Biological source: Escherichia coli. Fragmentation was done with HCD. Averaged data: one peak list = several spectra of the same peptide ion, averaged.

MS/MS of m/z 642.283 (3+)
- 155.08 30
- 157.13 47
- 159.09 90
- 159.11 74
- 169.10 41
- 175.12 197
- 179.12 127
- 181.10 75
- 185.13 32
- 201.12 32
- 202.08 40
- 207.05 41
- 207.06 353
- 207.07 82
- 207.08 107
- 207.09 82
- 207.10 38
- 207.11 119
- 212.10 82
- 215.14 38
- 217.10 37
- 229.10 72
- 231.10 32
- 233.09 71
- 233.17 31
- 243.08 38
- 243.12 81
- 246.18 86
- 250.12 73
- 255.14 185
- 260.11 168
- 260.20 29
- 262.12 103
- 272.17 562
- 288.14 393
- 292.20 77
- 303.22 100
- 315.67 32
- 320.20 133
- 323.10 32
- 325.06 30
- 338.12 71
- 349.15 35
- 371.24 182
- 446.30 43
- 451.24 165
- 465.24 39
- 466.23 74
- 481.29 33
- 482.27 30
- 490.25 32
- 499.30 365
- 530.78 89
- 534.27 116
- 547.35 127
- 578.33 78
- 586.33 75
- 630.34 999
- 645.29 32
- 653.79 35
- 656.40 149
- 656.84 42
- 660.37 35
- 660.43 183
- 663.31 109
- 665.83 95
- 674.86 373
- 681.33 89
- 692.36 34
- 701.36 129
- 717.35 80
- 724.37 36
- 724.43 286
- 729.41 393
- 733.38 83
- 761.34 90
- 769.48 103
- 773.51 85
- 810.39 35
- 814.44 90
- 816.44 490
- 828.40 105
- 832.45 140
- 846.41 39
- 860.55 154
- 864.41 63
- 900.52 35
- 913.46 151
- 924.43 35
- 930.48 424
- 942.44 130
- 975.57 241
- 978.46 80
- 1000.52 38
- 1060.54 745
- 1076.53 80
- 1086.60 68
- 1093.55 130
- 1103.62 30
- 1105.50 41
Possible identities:
#1 LM[Oxidation]T[Phospho]EFNYNSVMQVPR, 0.95
Formula: C80H126N21O28PS2
Share of listed intensity explained: 35%
Backbone bonds with an ion: 9 of 14
Order taken from the database: L1-N6
Assigned peaks:
y1	175.12
y2	272.17
y3	371.24
y4	499.30
y5	630.34
y5^2	315.67
y6	729.41
y7	816.44
y8	930.48
y9	1093.55
y2-17	255.14
y4-18	481.29
y4-17	482.27
y8-17	913.46
y9-17	1076.53
b2-18	243.12